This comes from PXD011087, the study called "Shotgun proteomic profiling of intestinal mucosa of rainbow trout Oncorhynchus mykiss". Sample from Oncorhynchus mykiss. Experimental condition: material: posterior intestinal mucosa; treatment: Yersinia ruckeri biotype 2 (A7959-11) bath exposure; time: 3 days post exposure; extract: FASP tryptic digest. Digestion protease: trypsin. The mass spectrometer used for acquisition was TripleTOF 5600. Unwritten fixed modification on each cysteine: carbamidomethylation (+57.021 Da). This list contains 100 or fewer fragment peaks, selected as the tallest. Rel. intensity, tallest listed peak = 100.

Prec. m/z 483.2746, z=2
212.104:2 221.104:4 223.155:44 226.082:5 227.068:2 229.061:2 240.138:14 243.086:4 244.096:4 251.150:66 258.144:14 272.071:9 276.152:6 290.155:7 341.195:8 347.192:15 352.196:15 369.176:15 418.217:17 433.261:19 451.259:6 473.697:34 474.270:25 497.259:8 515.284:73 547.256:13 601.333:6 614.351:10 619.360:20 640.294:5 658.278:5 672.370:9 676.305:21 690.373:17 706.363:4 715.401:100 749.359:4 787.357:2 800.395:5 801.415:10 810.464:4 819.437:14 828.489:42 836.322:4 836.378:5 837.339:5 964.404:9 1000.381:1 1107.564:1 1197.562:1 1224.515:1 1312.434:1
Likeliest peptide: HLTVPAAEK - almost certain
Formula: C43H72N12O13 | Precursor error: +0.5 ppm | Share of listed intensity explained: 69% | Bonds covered: 7 of 8 | Neutral mass: 964.535 Da | Order not shown by the fragments: P5-A6
Fragment ions:
  223.16 a2
  251.15 b2
  258.14 y5^2
  276.15 y2
  347.19 y3
  352.20 b3
  369.18 int PAAE
  433.26 b4-H2O
  451.26 b4
  474.27 precursor-H2O^2
  515.28 y5
  614.35 y6
  619.36 b6
  672.37 b7-H2O
  715.40 y7
  801.42 b8-H2O
  810.46 y8-H2O
  819.44 b8
  828.49 y8